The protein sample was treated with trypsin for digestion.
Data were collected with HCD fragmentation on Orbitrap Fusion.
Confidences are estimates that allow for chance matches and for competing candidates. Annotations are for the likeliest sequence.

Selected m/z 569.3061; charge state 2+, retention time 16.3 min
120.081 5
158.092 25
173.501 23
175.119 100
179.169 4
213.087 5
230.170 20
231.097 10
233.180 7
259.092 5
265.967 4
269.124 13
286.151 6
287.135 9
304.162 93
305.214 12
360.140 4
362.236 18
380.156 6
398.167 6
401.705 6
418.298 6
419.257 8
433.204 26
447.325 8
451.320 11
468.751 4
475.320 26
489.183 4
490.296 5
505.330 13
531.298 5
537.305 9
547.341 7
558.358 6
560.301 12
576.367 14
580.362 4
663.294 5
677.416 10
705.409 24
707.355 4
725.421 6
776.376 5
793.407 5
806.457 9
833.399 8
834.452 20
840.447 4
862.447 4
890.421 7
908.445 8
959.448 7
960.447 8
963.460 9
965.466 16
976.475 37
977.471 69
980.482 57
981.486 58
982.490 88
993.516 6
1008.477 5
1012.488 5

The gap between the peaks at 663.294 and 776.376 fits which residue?
It works out to 113.082, which fits leucine or isoleucine (L/I) (residue mass 113.084).

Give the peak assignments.
175.119: y1
304.162: y2
433.204: y3
663.294: y5
776.376: y6
362.236: b1
475.320: b2
576.367: b3
705.409: b4
834.452: b5
158.092: y1-17
286.151: y2-18
287.135: y2-17
558.358: b3-18
447.325: a2
677.416: a4
806.457: a5
560.301: prec-18^2
360.140: int. TEE
489.183: int. TEEE
305.214: tag ion

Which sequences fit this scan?
[+304.2071]-GITEEER [firm]

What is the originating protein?
SH3 and multiple ankyrin repeat domains protein 2 (Shank2, Q9QX74), residues 484 to 490; number of other genes with the same peptide: 1.

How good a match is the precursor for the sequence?
The expected m/z is 569.3072, making the error -1.9 ppm.

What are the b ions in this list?
b1, b2, b3, b4 and b5.

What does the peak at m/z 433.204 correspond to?
m/z: 433.204 | Ion: y3 | Description: the last 3 residues (EER), charge 1+